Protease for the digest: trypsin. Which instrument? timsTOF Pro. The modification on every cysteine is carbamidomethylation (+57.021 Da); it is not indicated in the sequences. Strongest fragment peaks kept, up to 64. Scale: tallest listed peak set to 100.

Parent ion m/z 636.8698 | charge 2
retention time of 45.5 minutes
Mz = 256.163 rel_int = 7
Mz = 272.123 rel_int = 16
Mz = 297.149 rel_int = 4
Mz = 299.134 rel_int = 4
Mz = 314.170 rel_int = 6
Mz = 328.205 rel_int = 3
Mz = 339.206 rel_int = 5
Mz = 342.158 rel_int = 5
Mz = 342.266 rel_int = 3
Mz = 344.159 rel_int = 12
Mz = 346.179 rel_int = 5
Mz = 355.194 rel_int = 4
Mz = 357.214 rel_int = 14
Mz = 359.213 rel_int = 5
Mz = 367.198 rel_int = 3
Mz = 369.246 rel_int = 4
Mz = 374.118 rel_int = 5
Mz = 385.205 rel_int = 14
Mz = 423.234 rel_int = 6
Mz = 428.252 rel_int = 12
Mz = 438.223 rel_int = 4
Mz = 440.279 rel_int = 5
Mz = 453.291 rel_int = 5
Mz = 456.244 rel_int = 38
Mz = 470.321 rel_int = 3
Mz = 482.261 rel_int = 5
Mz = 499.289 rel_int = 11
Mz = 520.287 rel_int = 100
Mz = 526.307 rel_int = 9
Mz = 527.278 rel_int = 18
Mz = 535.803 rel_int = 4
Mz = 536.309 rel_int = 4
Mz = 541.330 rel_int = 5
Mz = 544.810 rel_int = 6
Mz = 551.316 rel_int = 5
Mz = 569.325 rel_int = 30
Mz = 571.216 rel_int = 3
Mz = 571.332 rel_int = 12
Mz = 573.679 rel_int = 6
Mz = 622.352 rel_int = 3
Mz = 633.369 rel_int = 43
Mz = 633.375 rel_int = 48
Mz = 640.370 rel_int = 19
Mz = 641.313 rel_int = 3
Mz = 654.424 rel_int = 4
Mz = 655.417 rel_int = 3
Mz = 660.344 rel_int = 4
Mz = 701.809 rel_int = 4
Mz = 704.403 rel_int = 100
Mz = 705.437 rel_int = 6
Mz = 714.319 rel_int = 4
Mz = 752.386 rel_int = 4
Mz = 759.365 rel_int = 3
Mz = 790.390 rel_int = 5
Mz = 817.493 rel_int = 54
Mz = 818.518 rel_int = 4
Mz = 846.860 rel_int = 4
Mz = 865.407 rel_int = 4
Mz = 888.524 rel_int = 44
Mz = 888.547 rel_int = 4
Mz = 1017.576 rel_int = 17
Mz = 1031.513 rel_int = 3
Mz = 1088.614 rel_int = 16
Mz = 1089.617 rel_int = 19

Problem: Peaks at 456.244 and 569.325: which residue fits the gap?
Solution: Peak-to-peak difference 113.081; matches leucine or isoleucine (L/I), residue mass 113.084.

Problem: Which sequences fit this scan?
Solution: {"AIAEAIAIPTFR": "firm"}

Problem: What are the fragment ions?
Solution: {"b3": 256.163, "internal AEA": 272.123, "internal IAE": 314.170, "a4": 357.214, "b4-H2O": 367.198, "internal AIAI": 369.246, "b4": 385.205, "y3": 423.234, "a5": 428.252, "b5": 456.244, "y4": 520.287, "y10-H2O^2": 535.803, "y10-H2O^2 isotope": 536.309, "a6": 541.330, "y10^2": 544.810, "b6-H2O": 551.316, "b6": 569.325, "b7-H2O": 622.352, "y5": 633.369, "b7": 640.370, "y6": 704.403, "y7": 817.493, "y8": 888.524, "y9": 1017.576, "y10": 1088.614, "y10 isotope": 1089.617}

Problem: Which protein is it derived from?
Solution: Glycerol-3-phosphate dehydrogenase [NAD(P)+] (gpsA, P58141), residues 162 to 173.